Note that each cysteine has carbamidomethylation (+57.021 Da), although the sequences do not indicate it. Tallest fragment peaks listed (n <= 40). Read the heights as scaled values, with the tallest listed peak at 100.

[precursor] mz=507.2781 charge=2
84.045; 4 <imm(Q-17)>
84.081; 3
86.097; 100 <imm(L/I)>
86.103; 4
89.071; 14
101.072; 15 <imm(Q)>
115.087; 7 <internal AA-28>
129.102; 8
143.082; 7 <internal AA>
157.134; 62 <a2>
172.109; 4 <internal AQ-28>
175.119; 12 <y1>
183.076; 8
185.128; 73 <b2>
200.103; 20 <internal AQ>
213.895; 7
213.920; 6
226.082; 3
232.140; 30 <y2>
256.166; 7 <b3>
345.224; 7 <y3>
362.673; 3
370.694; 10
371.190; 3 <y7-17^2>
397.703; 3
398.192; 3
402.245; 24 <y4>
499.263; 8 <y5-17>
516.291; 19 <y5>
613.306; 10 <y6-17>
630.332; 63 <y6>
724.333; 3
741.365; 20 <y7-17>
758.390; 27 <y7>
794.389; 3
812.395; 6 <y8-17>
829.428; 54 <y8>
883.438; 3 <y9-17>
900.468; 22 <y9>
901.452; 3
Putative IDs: {"LAAQNNGIGR": "99%"}
Formula: C41H72N16O14
Monoisotopic mass: 1012.5414 Da
Precursor error: +0.3 ppm
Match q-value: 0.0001
Measured neutral mass: 1012.542 Da

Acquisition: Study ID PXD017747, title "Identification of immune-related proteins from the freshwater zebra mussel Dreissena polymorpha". The sample derives from Dreissena polymorpha. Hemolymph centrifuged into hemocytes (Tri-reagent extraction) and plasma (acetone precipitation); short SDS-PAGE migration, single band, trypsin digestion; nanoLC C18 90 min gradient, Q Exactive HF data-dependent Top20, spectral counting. The digestion used trypsin. Spectra from Q Exactive HF.